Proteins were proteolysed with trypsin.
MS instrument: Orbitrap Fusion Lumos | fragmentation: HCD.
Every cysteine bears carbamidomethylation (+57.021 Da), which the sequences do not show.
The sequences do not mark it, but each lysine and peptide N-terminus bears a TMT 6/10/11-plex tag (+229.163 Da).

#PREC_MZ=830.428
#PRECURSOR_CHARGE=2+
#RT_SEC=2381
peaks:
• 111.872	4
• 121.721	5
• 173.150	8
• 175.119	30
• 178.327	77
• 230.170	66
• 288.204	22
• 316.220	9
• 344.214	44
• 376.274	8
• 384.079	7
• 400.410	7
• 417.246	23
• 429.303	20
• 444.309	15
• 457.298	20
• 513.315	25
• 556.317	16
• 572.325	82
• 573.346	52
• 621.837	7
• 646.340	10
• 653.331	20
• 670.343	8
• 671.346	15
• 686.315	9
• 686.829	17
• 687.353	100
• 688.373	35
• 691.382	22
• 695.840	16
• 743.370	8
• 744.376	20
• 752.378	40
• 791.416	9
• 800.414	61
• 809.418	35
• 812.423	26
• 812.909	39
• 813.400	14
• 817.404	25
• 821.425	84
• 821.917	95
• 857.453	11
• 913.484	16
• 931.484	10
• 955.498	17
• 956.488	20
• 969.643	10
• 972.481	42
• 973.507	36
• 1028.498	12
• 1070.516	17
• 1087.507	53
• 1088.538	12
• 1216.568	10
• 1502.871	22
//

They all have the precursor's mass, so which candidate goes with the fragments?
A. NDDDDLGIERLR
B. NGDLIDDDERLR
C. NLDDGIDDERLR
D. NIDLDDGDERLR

Pick C, NLDDGIDDERLR. Series b and y, matched ions: 9 for A, 12 for B, 18 for C and 14 for D.

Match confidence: 99%
Assigned peaks: 687.353 (b4) | 821.917 (precursor-NH3^2) | 821.425 (precursor-H2O^2) | 572.325 (b3) | 230.170 (tag ion) | 1087.507 (b8) | 573.346 (y4) | 344.214 (b1) | 972.481 (b7) | 973.507 (y8) | 688.373 (y5) | 175.119 (y1) | 288.204 (y2) | 956.488 (y8-NH3) | 429.303 (a2) | 744.376 (b5) | 457.298 (b2) | 686.829 (b10^2) | 1070.516 (y9-H2O) | 955.498 (y8-H2O) | 556.317 (y4-NH3) | 671.346 (y5-NH3) | 444.309 (y3) | 1088.538 (y9) | 857.453 (b6) | 1216.568 (b9) | 316.220 (a1) | 743.370 (b11^2)